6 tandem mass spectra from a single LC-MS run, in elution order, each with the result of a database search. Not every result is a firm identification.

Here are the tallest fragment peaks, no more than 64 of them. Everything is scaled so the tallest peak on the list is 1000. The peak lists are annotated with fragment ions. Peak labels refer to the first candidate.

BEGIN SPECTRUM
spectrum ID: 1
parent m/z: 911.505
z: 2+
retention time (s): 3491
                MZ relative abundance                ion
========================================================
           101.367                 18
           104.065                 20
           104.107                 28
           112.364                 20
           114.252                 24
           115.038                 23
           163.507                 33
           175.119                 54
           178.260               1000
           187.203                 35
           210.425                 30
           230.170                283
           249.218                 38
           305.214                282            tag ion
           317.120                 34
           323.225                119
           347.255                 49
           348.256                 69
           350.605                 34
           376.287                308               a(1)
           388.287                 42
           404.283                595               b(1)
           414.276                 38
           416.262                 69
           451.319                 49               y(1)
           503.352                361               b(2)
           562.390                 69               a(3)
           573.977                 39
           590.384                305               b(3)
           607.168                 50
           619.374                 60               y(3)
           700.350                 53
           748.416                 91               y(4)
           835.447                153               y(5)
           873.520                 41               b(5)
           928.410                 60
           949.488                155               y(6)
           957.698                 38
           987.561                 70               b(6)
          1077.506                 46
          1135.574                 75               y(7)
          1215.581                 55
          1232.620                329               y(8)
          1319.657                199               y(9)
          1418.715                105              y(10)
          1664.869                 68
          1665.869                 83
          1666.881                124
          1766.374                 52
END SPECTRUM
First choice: (tmtpro)-VVSPWNSED(-h2o)AK(tmtpro), 0.85

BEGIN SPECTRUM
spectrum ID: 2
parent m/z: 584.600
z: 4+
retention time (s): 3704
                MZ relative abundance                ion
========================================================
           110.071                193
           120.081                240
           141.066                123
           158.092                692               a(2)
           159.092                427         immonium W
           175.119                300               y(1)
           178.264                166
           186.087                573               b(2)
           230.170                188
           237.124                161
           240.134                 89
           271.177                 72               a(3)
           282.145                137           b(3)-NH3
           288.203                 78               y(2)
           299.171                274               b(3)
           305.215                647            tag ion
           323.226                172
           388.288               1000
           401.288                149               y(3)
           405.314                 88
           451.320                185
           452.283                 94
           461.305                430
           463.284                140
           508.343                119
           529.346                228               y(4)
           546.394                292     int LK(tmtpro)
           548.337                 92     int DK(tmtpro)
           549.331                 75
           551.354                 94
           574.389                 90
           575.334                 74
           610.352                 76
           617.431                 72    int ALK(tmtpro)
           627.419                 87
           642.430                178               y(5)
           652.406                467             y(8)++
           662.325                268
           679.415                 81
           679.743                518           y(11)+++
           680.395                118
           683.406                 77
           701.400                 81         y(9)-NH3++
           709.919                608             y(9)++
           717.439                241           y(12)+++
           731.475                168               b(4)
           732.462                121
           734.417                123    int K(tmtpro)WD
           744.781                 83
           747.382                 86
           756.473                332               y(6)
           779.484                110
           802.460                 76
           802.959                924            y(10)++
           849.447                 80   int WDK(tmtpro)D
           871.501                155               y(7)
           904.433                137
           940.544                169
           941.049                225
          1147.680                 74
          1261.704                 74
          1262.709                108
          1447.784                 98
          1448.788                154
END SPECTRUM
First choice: NALK(tmtpro)WDK(tmtpro)DNLQILR, 0.99

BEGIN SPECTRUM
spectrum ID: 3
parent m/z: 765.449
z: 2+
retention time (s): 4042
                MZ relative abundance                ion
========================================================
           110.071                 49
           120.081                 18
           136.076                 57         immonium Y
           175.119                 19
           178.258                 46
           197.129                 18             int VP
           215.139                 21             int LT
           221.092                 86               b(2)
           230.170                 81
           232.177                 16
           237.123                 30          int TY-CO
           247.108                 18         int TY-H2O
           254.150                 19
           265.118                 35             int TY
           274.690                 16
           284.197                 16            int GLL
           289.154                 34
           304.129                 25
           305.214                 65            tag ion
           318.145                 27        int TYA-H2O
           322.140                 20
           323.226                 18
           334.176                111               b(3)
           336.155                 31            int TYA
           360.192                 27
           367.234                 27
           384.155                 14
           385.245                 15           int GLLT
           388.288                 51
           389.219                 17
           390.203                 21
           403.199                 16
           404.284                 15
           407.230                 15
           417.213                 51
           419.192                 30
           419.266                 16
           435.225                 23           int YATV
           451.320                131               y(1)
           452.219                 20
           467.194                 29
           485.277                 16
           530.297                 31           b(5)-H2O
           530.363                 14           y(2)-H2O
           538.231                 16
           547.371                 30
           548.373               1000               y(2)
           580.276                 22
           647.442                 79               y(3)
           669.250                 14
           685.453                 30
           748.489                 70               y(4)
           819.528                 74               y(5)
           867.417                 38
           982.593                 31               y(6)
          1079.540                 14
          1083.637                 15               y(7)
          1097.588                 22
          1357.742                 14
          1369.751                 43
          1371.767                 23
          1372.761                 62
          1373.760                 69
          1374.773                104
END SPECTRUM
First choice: YGLLTYATVPK(tmtpro), 0.99

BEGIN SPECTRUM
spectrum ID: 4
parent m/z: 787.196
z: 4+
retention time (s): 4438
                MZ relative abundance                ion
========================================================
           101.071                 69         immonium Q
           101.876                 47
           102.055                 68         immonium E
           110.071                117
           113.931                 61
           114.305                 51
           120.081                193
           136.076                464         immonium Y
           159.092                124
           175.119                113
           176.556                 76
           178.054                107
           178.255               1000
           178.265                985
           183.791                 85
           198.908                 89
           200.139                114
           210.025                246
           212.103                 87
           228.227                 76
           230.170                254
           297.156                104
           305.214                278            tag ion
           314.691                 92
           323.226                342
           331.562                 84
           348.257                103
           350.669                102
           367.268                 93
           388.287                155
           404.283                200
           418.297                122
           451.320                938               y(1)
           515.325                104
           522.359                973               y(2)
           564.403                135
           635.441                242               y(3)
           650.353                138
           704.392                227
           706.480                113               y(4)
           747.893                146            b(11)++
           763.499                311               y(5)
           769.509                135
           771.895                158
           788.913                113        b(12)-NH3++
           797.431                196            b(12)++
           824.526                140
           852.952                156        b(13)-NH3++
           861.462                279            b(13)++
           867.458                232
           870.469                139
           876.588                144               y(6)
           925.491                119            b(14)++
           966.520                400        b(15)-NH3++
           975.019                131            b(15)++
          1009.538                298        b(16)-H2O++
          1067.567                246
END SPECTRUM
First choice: VGNEYVTK(tmtpro)GQNVQQVSYAIGALAK(tmtpro), 0.90

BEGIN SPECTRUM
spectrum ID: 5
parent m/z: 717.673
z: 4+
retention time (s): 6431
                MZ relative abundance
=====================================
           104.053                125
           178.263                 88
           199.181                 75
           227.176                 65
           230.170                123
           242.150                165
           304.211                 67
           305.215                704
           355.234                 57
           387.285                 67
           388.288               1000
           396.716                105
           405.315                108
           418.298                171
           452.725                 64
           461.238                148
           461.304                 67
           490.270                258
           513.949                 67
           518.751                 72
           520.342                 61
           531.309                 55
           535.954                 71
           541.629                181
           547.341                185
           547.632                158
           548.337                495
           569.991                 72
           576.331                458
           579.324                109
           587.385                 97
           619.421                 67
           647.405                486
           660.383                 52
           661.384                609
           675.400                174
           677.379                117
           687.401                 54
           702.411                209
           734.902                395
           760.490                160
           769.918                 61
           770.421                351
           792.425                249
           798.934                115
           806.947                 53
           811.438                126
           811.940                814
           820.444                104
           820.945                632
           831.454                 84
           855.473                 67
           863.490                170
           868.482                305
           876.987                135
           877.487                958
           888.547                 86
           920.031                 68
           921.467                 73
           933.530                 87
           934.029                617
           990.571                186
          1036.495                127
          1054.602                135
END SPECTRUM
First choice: none found

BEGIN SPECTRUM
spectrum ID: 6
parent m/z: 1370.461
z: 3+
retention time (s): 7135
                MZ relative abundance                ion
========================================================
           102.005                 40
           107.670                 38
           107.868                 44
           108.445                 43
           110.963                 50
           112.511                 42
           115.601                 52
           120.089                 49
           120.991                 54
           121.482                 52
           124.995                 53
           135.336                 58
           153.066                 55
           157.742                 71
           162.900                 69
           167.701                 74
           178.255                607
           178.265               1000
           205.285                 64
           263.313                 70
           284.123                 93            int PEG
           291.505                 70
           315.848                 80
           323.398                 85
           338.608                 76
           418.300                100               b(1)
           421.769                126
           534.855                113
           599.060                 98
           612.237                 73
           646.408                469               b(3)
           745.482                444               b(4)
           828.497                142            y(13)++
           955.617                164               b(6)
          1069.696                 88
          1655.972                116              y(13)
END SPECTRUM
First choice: (tmtpro)-LLDVPILLTEQYPEGLGPTVPELGAQGIRPVSK(tmtpro) isolated at M+1, 0.60

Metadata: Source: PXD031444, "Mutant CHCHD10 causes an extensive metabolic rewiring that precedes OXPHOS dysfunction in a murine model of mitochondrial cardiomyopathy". Sample organism: Mus musculus. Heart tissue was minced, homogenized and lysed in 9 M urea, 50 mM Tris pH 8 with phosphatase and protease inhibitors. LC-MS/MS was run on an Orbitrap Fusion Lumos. The sample: material: heart. Proteolysis: trypsin. The peptide ions were fragmented by HCD; the mass spectrometer was Orbitrap Fusion Lumos.